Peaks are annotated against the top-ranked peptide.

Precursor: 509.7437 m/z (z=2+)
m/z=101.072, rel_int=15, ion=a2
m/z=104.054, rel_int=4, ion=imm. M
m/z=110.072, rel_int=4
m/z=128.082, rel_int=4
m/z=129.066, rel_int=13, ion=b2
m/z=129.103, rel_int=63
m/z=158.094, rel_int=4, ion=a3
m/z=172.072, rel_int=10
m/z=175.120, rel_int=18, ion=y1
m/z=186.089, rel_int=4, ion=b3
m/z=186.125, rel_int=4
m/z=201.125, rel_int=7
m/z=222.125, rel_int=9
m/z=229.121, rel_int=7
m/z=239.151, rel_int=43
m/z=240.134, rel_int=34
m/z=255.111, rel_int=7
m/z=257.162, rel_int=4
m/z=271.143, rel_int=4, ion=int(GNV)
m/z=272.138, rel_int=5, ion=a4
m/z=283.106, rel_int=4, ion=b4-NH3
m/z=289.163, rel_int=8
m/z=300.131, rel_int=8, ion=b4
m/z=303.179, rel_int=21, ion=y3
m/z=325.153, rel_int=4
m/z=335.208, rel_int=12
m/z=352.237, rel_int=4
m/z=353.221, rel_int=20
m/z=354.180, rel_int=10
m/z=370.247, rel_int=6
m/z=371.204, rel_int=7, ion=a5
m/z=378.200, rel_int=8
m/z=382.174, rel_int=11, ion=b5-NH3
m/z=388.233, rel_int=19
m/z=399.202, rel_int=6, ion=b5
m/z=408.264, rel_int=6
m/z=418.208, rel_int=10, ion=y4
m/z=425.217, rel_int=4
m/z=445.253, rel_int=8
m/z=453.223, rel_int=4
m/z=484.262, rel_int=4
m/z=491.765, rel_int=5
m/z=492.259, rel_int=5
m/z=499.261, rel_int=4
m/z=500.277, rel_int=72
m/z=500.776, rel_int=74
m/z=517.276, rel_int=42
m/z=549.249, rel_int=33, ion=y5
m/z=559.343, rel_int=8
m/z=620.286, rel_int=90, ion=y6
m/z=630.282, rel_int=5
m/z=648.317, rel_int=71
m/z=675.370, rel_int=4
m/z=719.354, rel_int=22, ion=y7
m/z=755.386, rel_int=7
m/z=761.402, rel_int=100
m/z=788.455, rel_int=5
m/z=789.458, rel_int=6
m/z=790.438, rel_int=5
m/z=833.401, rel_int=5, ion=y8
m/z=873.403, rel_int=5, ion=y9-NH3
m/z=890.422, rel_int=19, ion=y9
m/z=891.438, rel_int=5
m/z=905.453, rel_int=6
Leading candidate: GAGNVAMDGAR (confidence 99%)
PTMs: none
Precursor mass error: +6.5 ppm
Bond coverage: 8 of 10
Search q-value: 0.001
Protein's organism: Acididesulfobacillus acetoxydans
Specificity: one end was not made by the enzyme
Residues whose order the peaks leave open: G1-A2, G9-A10

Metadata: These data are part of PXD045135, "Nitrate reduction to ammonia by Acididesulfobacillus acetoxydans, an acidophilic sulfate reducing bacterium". The origin of the sample is Acididesulfobacillus acetoxydans. The sample: strain: DSM 29876; material: cells; medium: anoxic basal medium with glycerol and yeast extract; time: mid-exponential phase; treatment: nitrate as electron acceptor (20 mM nitrate). Proteolysis: trypsin. MS/MS on Orbitrap Exploris 480, fragmentation by HCD.